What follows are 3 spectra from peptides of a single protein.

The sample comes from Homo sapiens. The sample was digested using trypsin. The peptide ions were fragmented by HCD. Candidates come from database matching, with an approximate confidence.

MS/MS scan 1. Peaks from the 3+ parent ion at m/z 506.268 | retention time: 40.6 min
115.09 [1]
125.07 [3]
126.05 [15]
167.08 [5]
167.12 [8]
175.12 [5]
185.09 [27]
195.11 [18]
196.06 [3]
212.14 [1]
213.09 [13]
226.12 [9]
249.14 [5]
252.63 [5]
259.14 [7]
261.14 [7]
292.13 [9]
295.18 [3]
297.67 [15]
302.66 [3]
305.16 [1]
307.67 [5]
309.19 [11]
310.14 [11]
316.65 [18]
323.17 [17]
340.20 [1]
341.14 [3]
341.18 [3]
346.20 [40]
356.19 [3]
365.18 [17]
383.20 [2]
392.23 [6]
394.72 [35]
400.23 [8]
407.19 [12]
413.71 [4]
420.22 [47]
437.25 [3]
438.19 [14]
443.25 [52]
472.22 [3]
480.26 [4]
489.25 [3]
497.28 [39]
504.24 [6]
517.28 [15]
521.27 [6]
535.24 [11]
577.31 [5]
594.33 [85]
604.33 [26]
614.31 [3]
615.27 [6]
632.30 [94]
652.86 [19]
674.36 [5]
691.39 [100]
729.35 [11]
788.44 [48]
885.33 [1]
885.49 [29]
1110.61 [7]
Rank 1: DPPPPQPPPPPPQR - probable
Peak assignments:
691.39	y6+
632.30	b6+
594.33	y5+
443.25	y8++
788.44	y7+
420.22	internal PPPQ
346.20	y6++
497.28	y4+
394.72	y7++
885.49	y8+
185.09	a2+
604.33	y11++
652.86	y12++
195.11	internal PP
323.17	internal PPQ
297.67	y5++
517.28	internal PPPPQ
213.09	b2+
407.19	b4+
729.35	b7+
310.14	b3+
226.12	internal PQ
292.13	b3-H2O+
400.23	y3+
167.12	internal PP-CO
1110.61	y10+
615.27	b6-NH3+
504.24	b5+
674.36	y6-NH3+
577.31	y5-NH3+
175.12	y1+
249.14	y4++
480.26	y4-NH3+
383.20	y3-NH3+

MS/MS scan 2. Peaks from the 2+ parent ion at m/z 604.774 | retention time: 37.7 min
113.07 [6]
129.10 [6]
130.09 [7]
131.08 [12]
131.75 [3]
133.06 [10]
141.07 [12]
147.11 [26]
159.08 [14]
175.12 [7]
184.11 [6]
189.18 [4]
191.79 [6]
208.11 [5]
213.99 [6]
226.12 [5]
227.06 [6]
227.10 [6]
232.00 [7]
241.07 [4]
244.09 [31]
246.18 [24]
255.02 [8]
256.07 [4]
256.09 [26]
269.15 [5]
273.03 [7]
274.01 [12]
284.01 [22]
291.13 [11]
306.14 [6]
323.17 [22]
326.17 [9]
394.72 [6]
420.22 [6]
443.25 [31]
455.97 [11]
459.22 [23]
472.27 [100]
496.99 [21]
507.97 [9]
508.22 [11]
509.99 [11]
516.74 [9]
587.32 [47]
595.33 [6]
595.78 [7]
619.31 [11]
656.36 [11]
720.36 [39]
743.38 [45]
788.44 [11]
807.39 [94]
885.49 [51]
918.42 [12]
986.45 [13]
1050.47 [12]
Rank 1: GTDQSTM[Oxidation]PEVK - confident
Peak assignments:
472.27	y4+
807.39	y7+
720.36	y6+
244.09	internal DQ
147.11	y1+
256.09	b3-H2O+
246.18	y2+
459.22	y8-H2O++
159.08	b2+
141.07	b2-H2O+
918.42	y8-NH3+
1050.47	y9+
131.08	a2+
619.31	y5+
656.36	y6-CH4SO+
516.74	y9-H2O++
326.17	internal PEV
595.78	precursor-H2O++
130.09	y1-NH3+
227.10	internal PE
129.10	y1-H2O+
Further peaks fit a co-eluting peptide: PPQPPPPPPQR (2+), giving y1+ 175.12, b3+ 323.17, b4+ 420.22, y7+ 788.44, y8+ 885.49

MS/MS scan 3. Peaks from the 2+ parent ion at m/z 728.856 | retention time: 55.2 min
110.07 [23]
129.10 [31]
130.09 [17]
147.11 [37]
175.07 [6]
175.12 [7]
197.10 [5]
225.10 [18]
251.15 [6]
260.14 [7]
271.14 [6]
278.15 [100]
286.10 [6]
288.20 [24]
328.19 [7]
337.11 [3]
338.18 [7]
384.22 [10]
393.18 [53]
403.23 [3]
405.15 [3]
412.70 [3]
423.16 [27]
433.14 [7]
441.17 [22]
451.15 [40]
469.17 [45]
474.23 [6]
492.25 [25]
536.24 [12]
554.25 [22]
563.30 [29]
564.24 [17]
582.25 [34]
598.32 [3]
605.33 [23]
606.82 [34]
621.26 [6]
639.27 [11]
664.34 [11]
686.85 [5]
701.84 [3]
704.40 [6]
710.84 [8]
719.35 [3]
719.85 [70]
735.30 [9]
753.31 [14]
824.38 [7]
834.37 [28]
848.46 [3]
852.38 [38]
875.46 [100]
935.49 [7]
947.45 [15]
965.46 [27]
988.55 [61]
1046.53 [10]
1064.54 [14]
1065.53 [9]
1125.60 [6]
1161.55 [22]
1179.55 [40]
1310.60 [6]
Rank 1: EN[Deamidated]SHLGNVLVDMK - confident
Peak assignments:
875.46	y8+
278.15	y2+
719.85	precursor-H2O++
988.55	y9+
393.18	y3+
469.17	b4+
1179.55	b11+
451.15	b4-H2O+
852.38	b8+
147.11	y1+
582.25	b5+
606.82	y11++
129.10	y1-H2O+
563.30	y10++
834.37	b8-H2O+
965.46	b9+
492.25	y4+
605.33	y5+
110.07	imm(H)
554.25	a5+
1161.55	b11-H2O+
441.17	a4+
225.10	internal SH
564.24	b5-H2O+
130.09	y1-NH3+
947.45	b9-H2O+
1064.54	b10+
753.31	b7+
664.34	y12++
639.27	b6+
384.22	internal LGNV
1046.53	b10-H2O+
735.30	b7-H2O+
824.38	a8+
338.18	internal SHL
260.14	y2-H2O+
328.19	internal LVD
1125.60	y10+
1310.60	b12+
271.14	internal GNV
621.26	b6-H2O+
704.40	y6+
251.15	internal HL
474.23	y4-H2O+
197.10	internal SH-CO

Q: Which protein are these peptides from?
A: Multivesicular body subunit 12B (MVB12B, Q9H7P6).

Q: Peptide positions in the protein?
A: DPPPPQPPPPPPQR (12-25), GTDQSTMPEVK (26-36), ENSHLGNVLVDMK (103-115).

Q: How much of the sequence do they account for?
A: They cover 12% of the protein, 38 of its 319 residues.